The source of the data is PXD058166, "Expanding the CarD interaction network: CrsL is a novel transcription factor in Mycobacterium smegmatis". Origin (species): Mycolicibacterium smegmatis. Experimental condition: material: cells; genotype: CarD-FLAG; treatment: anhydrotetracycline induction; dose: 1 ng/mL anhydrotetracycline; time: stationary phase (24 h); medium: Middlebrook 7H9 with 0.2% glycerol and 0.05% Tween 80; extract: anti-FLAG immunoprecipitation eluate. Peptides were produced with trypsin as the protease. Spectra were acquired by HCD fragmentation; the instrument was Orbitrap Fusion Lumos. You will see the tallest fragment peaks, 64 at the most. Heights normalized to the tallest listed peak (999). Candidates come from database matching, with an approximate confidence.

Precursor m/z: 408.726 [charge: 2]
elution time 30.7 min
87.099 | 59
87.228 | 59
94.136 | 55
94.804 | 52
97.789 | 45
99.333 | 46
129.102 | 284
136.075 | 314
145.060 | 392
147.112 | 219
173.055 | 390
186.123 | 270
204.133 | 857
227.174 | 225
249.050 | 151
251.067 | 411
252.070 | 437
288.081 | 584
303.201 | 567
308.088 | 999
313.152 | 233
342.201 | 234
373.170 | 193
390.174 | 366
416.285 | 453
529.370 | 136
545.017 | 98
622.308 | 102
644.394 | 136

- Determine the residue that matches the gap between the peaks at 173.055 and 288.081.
  Gap 115.026: aspartate (D), residue mass 115.027.

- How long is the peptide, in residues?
  8 residues long.

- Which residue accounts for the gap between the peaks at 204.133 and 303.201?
  Measured gap 99.068 versus residue mass 99.068: a match to valine (V).

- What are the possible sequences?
  DGDILVGK
Probability correct: 0.99

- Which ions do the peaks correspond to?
  y(1)-H2O = 129.102 | a(2) = 145.060 | y(1) = 147.112 | b(2) = 173.055 | y(2)-H2O = 186.123 | y(2) = 204.133 | int IL = 227.174 | b(3) = 288.081 | y(3) = 303.201 | int DIL = 342.201 | y(4) = 416.285 | y(5) = 529.370 | y(6) = 644.394